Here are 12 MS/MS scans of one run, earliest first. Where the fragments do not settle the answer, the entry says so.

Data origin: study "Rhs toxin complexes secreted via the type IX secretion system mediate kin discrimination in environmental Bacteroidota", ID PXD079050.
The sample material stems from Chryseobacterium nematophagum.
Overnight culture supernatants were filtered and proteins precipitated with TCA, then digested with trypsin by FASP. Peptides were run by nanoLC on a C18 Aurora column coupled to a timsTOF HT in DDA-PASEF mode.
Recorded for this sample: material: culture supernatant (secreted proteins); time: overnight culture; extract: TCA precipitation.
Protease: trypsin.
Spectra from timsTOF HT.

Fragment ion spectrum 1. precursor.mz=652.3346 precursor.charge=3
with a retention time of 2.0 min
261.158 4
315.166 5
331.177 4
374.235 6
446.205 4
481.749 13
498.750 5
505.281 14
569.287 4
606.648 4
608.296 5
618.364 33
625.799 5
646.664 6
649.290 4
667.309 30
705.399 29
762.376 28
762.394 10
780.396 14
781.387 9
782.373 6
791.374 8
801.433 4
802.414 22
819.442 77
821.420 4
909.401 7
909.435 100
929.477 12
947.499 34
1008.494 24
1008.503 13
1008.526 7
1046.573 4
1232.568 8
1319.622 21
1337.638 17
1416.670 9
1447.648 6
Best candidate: AIHEESIEVQNSIMINK
Posterior probability: 0.99
Elemental formula: C83H139N23O29S
Assignments:
261.158 4 "y2"
315.166 5 "NSI internal"
331.177 4 "unknown"
374.235 6 "y3"
446.205 4 "NSIM internal"
481.749 13 "unknown"
498.750 5 "unknown"
505.281 14 "y4"
569.287 4 "unknown"
606.648 4 "unknown"
608.296 5 "unknown"
618.364 33 "y5"
625.799 5 "b11²⁺"
646.664 6 "parent-NH3³⁺"
649.290 4 "b6-H2O"
667.309 30 "b6"
705.399 29 "y6"
762.376 28 "b7-H2O"
762.394 10 "unknown"
780.396 14 "b7"
781.387 9 "unknown"
782.373 6 "b14-H2O²⁺"
791.374 8 "b14²⁺"
801.433 4 "y7-H2O"
802.414 22 "y7-NH3"
819.442 77 "y7"
821.420 4 "unknown"
909.401 7 "unknown"
909.435 100 "b8"
929.477 12 "y8-H2O"
947.499 34 "y8"
1008.494 24 "unknown"
1008.503 13 "b9"
1008.526 7 "unknown"
1046.573 4 "y9"
1232.568 8 "unknown"
1319.622 21 "b12-H2O"
1337.638 17 "b12"
1416.670 9 "unknown"
1447.648 6 "unknown"

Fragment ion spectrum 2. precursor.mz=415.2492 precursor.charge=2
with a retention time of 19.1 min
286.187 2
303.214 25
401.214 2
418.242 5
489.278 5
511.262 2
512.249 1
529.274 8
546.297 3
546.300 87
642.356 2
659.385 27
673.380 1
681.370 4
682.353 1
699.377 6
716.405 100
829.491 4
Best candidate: LGLGADKR
Posterior probability: 0.99
Elemental formula: C35H64N12O11
Assignments:
286.187 2 "y2-NH3"
303.214 25 "y2"
401.214 2 "y3-NH3"
418.242 5 "y3"
489.278 5 "y4"
511.262 2 "unknown"
512.249 1 "unknown"
529.274 8 "y5-NH3"
546.297 3 "unknown"
546.300 87 "y5"
642.356 2 "y6-NH3"
659.385 27 "y6"
673.380 1 "unknown"
681.370 4 "unknown"
682.353 1 "unknown"
699.377 6 "y7-NH3"
716.405 100 "y7"
829.491 4 "parent"

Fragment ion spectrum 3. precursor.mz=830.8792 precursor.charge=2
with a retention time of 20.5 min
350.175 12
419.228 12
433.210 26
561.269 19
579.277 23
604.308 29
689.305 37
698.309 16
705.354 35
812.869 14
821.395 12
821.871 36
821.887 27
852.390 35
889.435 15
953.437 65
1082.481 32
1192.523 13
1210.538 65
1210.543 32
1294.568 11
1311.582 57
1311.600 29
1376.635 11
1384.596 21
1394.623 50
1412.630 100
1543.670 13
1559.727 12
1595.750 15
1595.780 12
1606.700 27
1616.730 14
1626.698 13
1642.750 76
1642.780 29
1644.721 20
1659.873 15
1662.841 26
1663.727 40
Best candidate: TFTTQETM(ox)TNANSAK
Posterior probability: 0.99
Elemental formula: C67H109N19O28S
Source protein: Glucose-6-phosphate isomerase (pgi, A0A3M7TDS9)
Protein positions: 208-222
Assignments:
350.175 12 "b3"
419.228 12 "y4"
433.210 26 "b4-H2O"
561.269 19 "b5-H2O"
579.277 23 "b5"
604.308 29 "y6"
689.305 37 "unknown"
698.309 16 "y13-NH3²⁺"
705.354 35 "y7"
812.869 14 "unknown"
821.395 12 "unknown"
821.871 36 "parent-H2O²⁺"
821.887 27 "unknown"
852.390 35 "y8"
889.435 15 "y9-CH4SO"
953.437 65 "y9"
1082.481 32 "y10"
1192.523 13 "y11-H2O"
1210.538 65 "y11"
1210.543 32 "unknown"
1294.568 11 "y12-NH3"
1311.582 57 "y12"
1311.600 29 "unknown"
1376.635 11 "unknown"
1384.596 21 "unknown"
1394.623 50 "y13-H2O"
1412.630 100 "y13"
1543.670 13 "unknown"
1559.727 12 "y14"
1595.750 15 "unknown"
1595.780 12 "unknown"
1606.700 27 "unknown"
1616.730 14 "unknown"
1626.698 13 "unknown"
1642.750 76 "unknown"
1642.780 29 "unknown"
1644.721 20 "unknown"
1659.873 15 "unknown"
1662.841 26 "unknown"
1663.727 40 "unknown"

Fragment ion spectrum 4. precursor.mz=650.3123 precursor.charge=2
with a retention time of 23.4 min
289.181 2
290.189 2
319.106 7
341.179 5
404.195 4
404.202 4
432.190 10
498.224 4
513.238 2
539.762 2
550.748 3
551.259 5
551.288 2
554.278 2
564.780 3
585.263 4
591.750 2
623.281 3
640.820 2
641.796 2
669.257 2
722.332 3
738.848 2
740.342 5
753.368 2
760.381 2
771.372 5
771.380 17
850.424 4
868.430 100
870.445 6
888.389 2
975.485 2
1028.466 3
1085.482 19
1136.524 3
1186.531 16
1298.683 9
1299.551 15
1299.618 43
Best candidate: IGTC(cam)GAYTTDLK
Posterior probability: 0.80
Assignments:
289.181 2 "unknown"
290.189 2 "unknown"
319.106 7 "GTC(cam) internal"
341.179 5 "unknown"
404.195 4 "a4"
404.202 4 "unknown"
432.190 10 "b4"
498.224 4 "unknown"
513.238 2 "unknown"
539.762 2 "unknown"
550.748 3 "unknown"
551.259 5 "unknown"
551.288 2 "unknown"
554.278 2 "unknown"
564.780 3 "unknown"
585.263 4 "y11-NH3²⁺"
591.750 2 "unknown"
623.281 3 "unknown"
640.820 2 "unknown"
641.796 2 "parent-NH3²⁺"
669.257 2 "unknown"
722.332 3 "unknown"
738.848 2 "unknown"
740.342 5 "unknown"
753.368 2 "unknown"
760.381 2 "unknown"
771.372 5 "unknown"
771.380 17 "unknown"
850.424 4 "y8-H2O"
868.430 100 "y8"
870.445 6 "unknown"
888.389 2 "unknown"
975.485 2 "unknown"
1028.466 3 "y9"
1085.482 19 "unknown"
1136.524 3 "unknown"
1186.531 16 "y11"
1298.683 9 "unknown"
1299.551 15 "unknown"
1299.618 43 "parent"

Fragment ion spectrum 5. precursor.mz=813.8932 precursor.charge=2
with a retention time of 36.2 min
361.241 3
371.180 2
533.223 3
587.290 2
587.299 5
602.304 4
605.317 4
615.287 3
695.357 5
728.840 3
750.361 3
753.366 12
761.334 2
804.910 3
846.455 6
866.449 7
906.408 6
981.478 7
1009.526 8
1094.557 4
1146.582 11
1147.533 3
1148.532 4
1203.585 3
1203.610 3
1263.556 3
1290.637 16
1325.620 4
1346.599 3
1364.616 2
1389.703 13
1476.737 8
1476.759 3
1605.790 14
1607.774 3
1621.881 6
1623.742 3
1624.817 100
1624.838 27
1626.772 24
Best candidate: GLMC(cam)AIDLPSHEQR
Posterior probability: 0.90
Elemental formula: C67H111N21O22S2
Source protein: L-lysine-epsilon aminotransferase (D1632_10560, A0A3M7LD68)
Protein positions: 379-392
Assignments:
361.241 3 "unknown"
371.180 2 "unknown"
533.223 3 "b5"
587.290 2 "unknown"
587.299 5 "unknown"
602.304 4 "unknown"
605.317 4 "unknown"
615.287 3 "unknown"
695.357 5 "unknown"
728.840 3 "y12²⁺"
750.361 3 "unknown"
753.366 12 "y6"
761.334 2 "b7"
804.910 3 "unknown"
846.455 6 "unknown"
866.449 7 "y7"
906.408 6 "unknown"
981.478 7 "y8"
1009.526 8 "unknown"
1094.557 4 "y9"
1146.582 11 "unknown"
1147.533 3 "unknown"
1148.532 4 "unknown"
1203.585 3 "unknown"
1203.610 3 "unknown"
1263.556 3 "unknown"
1290.637 16 "unknown"
1325.620 4 "y11"
1346.599 3 "unknown"
1364.616 2 "unknown"
1389.703 13 "unknown"
1476.737 8 "unknown"
1476.759 3 "unknown"
1605.790 14 "unknown"
1607.774 3 "unknown"
1621.881 6 "unknown"
1623.742 3 "unknown"
1624.817 100 "unknown"
1624.838 27 "unknown"
1626.772 24 "parent"

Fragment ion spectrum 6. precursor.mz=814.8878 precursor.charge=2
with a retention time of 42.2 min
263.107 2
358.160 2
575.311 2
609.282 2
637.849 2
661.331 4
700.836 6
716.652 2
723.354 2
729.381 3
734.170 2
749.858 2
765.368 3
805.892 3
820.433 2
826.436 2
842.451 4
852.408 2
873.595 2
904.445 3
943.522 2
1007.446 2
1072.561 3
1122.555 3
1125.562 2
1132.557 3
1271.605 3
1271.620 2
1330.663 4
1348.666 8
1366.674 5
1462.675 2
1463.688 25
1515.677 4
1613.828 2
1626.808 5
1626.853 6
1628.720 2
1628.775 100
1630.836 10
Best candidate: LDEDKKLTEEFDF
Posterior probability: 0.99
Elemental formula: C73H109N15O27
Assignments:
263.107 2 "y2-H2O"
358.160 2 "b3"
575.311 2 "unknown"
609.282 2 "unknown"
637.849 2 "unknown"
661.331 4 "unknown"
700.836 6 "y11²⁺"
716.652 2 "unknown"
723.354 2 "b12-H2O²⁺"
729.381 3 "b6"
734.170 2 "unknown"
749.858 2 "unknown"
765.368 3 "unknown"
805.892 3 "parent-H2O²⁺"
820.433 2 "unknown"
826.436 2 "unknown"
842.451 4 "b7"
852.408 2 "unknown"
873.595 2 "unknown"
904.445 3 "unknown"
943.522 2 "b8"
1007.446 2 "unknown"
1072.561 3 "b9"
1122.555 3 "unknown"
1125.562 2 "unknown"
1132.557 3 "unknown"
1271.605 3 "unknown"
1271.620 2 "y10"
1330.663 4 "b11-H2O"
1348.666 8 "b11"
1366.674 5 "unknown"
1462.675 2 "unknown"
1463.688 25 "b12"
1515.677 4 "y12"
1613.828 2 "unknown"
1626.808 5 "unknown"
1626.853 6 "unknown"
1628.720 2 "unknown"
1628.775 100 "parent"
1630.836 10 "unknown"

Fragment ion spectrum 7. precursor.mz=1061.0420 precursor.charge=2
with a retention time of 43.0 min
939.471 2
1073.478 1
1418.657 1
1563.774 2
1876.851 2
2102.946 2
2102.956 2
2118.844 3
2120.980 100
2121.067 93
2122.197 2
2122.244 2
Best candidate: IELMAPTKETPSMTMALEK
Posterior probability: 0.60
Assignments:
939.471 2 "unknown"
1073.478 1 "unknown"
1418.657 1 "unknown"
1563.774 2 "y14"
1876.851 2 "unknown"
2102.946 2 "unknown"
2102.956 2 "unknown"
2118.844 3 "unknown"
2120.980 100 "unknown"
2121.067 93 "parent"
2122.197 2 "unknown"
2122.244 2 "unknown"

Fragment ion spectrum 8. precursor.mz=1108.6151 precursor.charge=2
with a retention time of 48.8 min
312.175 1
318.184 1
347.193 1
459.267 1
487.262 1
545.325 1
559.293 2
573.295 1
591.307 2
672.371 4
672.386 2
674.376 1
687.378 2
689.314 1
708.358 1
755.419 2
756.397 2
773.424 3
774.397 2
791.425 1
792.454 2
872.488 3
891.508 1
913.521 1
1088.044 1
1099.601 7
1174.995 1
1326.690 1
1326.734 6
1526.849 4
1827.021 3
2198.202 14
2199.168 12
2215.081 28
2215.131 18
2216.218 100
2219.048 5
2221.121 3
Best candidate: QYVLSVTVPNEVVDKVVAEK
Posterior probability: 0.90
Elemental formula: C100H166N24O32
Source protein: SnoaL-like domain-containing protein (D1632_09170, A0A3M7LCG9)
Protein positions: 141-160
Assignments:
312.175 1 "unknown"
318.184 1 "unknown"
347.193 1 "y3"
459.267 1 "unknown"
487.262 1 "b4-NH3"
545.325 1 "y5"
559.293 2 "unknown"
573.295 1 "b5-H2O"
591.307 2 "b5"
672.371 4 "b6-H2O"
672.386 2 "unknown"
674.376 1 "unknown"
687.378 2 "unknown"
689.314 1 "unknown"
708.358 1 "unknown"
755.419 2 "y14-NH3²⁺"
756.397 2 "unknown"
773.424 3 "b7-H2O"
774.397 2 "b7-NH3"
791.425 1 "b7"
792.454 2 "unknown"
872.488 3 "b8-H2O"
891.508 1 "unknown"
913.521 1 "y17²⁺"
1088.044 1 "unknown"
1099.601 7 "parent-H2O²⁺"
1174.995 1 "unknown"
1326.690 1 "unknown"
1326.734 6 "y12"
1526.849 4 "y14"
1827.021 3 "unknown"
2198.202 14 "unknown"
2199.168 12 "unknown"
2215.081 28 "unknown"
2215.131 18 "unknown"
2216.218 100 "parent"
2219.048 5 "unknown"
2221.121 3 "unknown"

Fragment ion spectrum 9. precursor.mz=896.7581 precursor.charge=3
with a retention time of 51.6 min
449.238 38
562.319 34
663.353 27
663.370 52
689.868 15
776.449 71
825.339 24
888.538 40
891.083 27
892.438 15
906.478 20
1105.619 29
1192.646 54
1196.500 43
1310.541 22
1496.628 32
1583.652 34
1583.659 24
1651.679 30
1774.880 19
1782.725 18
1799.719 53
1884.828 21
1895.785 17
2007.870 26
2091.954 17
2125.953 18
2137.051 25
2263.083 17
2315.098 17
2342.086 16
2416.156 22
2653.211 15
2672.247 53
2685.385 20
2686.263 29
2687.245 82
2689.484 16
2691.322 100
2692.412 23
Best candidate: IHWDSADAGNENWSSEILTLTNSK
Posterior probability: 0.90
Elemental formula: C116H174N32O42
Source protein: Lipocalin-like domain-containing protein (D1632_10870, A0A3M7LBG4)
Protein positions: 89-112
Assignments:
449.238 38 "y4"
562.319 34 "y5"
663.353 27 "unknown"
663.370 52 "y6"
689.868 15 "y12²⁺"
776.449 71 "y7"
825.339 24 "b7"
888.538 40 "unknown"
891.083 27 "parent-NH3³⁺"
892.438 15 "unknown"
906.478 20 "unknown"
1105.619 29 "y10"
1192.646 54 "y11"
1196.500 43 "b11"
1310.541 22 "b12"
1496.628 32 "b13"
1583.652 34 "b14"
1583.659 24 "unknown"
1651.679 30 "unknown"
1774.880 19 "y16-H2O"
1782.725 18 "b16-NH3"
1799.719 53 "b16"
1884.828 21 "unknown"
1895.785 17 "b17-NH3"
2007.870 26 "b18-H2O"
2091.954 17 "unknown"
2125.953 18 "unknown"
2137.051 25 "unknown"
2263.083 17 "unknown"
2315.098 17 "unknown"
2342.086 16 "unknown"
2416.156 22 "unknown"
2653.211 15 "unknown"
2672.247 53 "unknown"
2685.385 20 "unknown"
2686.263 29 "unknown"
2687.245 82 "unknown"
2689.484 16 "unknown"
2691.322 100 "unknown"
2692.412 23 "unknown"

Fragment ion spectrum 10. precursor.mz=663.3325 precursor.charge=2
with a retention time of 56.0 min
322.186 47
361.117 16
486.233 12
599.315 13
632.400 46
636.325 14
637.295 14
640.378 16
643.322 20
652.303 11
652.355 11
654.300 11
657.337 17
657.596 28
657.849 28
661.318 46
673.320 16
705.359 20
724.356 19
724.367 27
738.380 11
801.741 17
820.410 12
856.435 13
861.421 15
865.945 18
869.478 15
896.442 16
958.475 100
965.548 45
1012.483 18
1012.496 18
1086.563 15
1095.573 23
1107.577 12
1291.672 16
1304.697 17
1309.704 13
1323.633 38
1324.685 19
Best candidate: DNMFWLTSIAK
Posterior probability: 0.60
Assignments:
322.186 47 "unknown"
361.117 16 "b3"
486.233 12 "unknown"
599.315 13 "unknown"
632.400 46 "y6"
636.325 14 "unknown"
637.295 14 "unknown"
640.378 16 "unknown"
643.322 20 "unknown"
652.303 11 "unknown"
652.355 11 "unknown"
654.300 11 "unknown"
657.337 17 "unknown"
657.596 28 "unknown"
657.849 28 "unknown"
661.318 46 "unknown"
673.320 16 "unknown"
705.359 20 "unknown"
724.356 19 "unknown"
724.367 27 "unknown"
738.380 11 "unknown"
801.741 17 "unknown"
820.410 12 "unknown"
856.435 13 "unknown"
861.421 15 "unknown"
865.945 18 "unknown"
869.478 15 "unknown"
896.442 16 "unknown"
958.475 100 "unknown"
965.548 45 "y8"
1012.483 18 "unknown"
1012.496 18 "unknown"
1086.563 15 "unknown"
1095.573 23 "unknown"
1107.577 12 "unknown"
1291.672 16 "unknown"
1304.697 17 "unknown"
1309.704 13 "unknown"
1323.633 38 "unknown"
1324.685 19 "unknown"

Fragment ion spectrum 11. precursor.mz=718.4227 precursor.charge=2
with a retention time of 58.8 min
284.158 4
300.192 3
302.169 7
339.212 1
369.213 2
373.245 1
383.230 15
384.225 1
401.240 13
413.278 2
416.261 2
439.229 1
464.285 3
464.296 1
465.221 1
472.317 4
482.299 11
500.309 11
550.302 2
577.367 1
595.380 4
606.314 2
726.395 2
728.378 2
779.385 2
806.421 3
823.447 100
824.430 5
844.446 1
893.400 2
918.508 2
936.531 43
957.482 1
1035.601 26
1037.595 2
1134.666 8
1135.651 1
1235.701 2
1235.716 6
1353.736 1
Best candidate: SITVVIPYFGLAR
Posterior probability: 0.99
Elemental formula: C69H110N16O17
Source protein: ribose-phosphate diphosphokinase (D1631_02560, A0A3M7TBM9)
Protein positions: 85-97
Assignments:
284.158 4 "b3-H2O"
300.192 3 "TVV internal"
302.169 7 "b3"
339.212 1 "unknown"
369.213 2 "unknown"
373.245 1 "a4"
383.230 15 "b4-H2O"
384.225 1 "unknown"
401.240 13 "b4"
413.278 2 "ITVV internal"
416.261 2 "y4"
439.229 1 "unknown"
464.285 3 "unknown"
464.296 1 "unknown"
465.221 1 "unknown"
472.317 4 "a5"
482.299 11 "b5-H2O"
500.309 11 "b5"
550.302 2 "unknown"
577.367 1 "unknown"
595.380 4 "b6-H2O"
606.314 2 "unknown"
726.395 2 "y6"
728.378 2 "unknown"
779.385 2 "unknown"
806.421 3 "y7-NH3"
823.447 100 "y7"
824.430 5 "unknown"
844.446 1 "unknown"
893.400 2 "unknown"
918.508 2 "unknown"
936.531 43 "y8"
957.482 1 "unknown"
1035.601 26 "y9"
1037.595 2 "unknown"
1134.666 8 "y10"
1135.651 1 "unknown"
1235.701 2 "unknown"
1235.716 6 "y11"
1353.736 1 "unknown"

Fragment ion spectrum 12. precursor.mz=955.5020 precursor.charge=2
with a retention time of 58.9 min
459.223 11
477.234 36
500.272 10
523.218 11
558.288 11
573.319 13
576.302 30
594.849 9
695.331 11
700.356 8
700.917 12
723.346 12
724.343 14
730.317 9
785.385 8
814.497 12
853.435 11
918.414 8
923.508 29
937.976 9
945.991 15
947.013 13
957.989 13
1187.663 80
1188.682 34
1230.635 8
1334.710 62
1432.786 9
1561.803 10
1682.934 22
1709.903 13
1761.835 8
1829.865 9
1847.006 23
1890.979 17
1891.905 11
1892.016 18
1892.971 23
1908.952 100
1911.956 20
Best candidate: SIFEVM(ox)PFENELVIVK
Posterior probability: 0.90
Elemental formula: C89H140N18O26S
Source protein: Bifunctional NAD pyrophosphatase/5'-nucleotidase (D1632_15835, A0A3M7L8C7)
Protein positions: 129-144
Assignments:
459.223 11 "b4-H2O"
477.234 36 "b4"
500.272 10 "unknown"
523.218 11 "FEVM(ox) internal"
558.288 11 "b5-H2O"
573.319 13 "unknown"
576.302 30 "b5"
594.849 9 "unknown"
695.331 11 "unknown"
700.356 8 "unknown"
700.917 12 "unknown"
723.346 12 "b6"
724.343 14 "unknown"
730.317 9 "unknown"
785.385 8 "unknown"
814.497 12 "y7"
853.435 11 "unknown"
918.414 8 "unknown"
923.508 29 "parent-CH4SO²⁺"
937.976 9 "unknown"
945.991 15 "unknown"
947.013 13 "unknown"
957.989 13 "unknown"
1187.663 80 "y10"
1188.682 34 "unknown"
1230.635 8 "unknown"
1334.710 62 "y11"
1432.786 9 "unknown"
1561.803 10 "unknown"
1682.934 22 "unknown"
1709.903 13 "y14"
1761.835 8 "unknown"
1829.865 9 "unknown"
1847.006 23 "unknown"
1890.979 17 "unknown"
1891.905 11 "unknown"
1892.016 18 "unknown"
1892.971 23 "unknown"
1908.952 100 "unknown"
1911.956 20 "unknown"